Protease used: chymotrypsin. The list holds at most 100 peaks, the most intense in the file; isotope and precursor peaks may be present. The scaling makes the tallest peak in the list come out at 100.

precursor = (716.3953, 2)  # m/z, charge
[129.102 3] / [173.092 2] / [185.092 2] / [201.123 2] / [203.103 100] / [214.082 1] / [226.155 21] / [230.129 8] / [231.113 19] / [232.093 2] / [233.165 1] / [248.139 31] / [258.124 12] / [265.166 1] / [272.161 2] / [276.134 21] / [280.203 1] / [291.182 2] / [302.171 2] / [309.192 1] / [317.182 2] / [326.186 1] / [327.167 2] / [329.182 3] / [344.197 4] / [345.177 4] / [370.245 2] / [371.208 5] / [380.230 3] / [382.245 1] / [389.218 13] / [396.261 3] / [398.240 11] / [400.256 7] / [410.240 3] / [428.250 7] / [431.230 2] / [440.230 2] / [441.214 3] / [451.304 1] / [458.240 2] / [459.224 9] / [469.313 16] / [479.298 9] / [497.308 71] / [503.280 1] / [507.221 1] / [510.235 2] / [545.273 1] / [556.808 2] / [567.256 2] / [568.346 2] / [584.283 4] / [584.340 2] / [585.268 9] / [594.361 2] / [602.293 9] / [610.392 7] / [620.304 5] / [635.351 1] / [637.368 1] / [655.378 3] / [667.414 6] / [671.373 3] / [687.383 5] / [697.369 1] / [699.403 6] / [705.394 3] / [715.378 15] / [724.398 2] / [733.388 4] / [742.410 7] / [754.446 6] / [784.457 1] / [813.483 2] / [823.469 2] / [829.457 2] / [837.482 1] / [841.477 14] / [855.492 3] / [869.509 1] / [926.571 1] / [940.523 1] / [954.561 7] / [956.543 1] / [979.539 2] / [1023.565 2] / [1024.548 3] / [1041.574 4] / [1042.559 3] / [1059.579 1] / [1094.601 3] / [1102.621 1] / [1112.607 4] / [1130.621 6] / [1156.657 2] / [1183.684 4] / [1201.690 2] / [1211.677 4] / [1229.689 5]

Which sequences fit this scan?
QFISSGLPKTAVPS (prob. 0.99)

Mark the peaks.
y2 +PS at 203.103, y3 +V at 302.171, y7 at 699.403, y9 +GL at 869.509, y10 +S at 956.543, y12 +IS at 1156.657, b2 +QF at 276.134, b3 +I at 389.218, b6 +SSG at 620.304, b7 +L at 733.388, b10 +PKT at 1059.579, b11 +A at 1130.621, b12 +V at 1229.689, y2-H2O at 185.092, y6-H2O at 584.340, b2-H2O at 258.124, b3-H2O at 371.208, b4-H2O at 458.240, b4-NH3 at 459.224, b5-H2O at 545.273, b6-H2O at 602.293, b9-H2O at 940.523, b10-H2O at 1041.574, b10-NH3 at 1042.559, b11-H2O at 1112.607, b11-H2O++ at 556.808, b12-H2O at 1211.677, a2 at 248.139, a7 at 705.394, a11 at 1102.621, a12 at 1201.690, internal TA at 173.092, internal IS at 201.123, internal SSG-H2O at 214.082, internal PK at 226.155, internal SSG at 232.093, internal TAV at 272.161, internal ISSG at 345.177, internal GLPK at 396.261, internal PKTA at 398.240, internal KTAV at 400.256, internal PKTAV at 497.308, internal PKTAVP at 594.361

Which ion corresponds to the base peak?
The identity of the m/z 203.103 peak is y2: the last 2 residues (PS), charge 1+.

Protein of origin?
Probable aconitate hydratase, mitochondrial (aco-2, P34455), residues 106 to 119.

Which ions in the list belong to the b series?
b2, b3, b6, b7, b10, b11 and b12.

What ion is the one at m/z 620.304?
m/z 620.304 represents b6, namely the first 6 residues (QFISSG), charge 1+.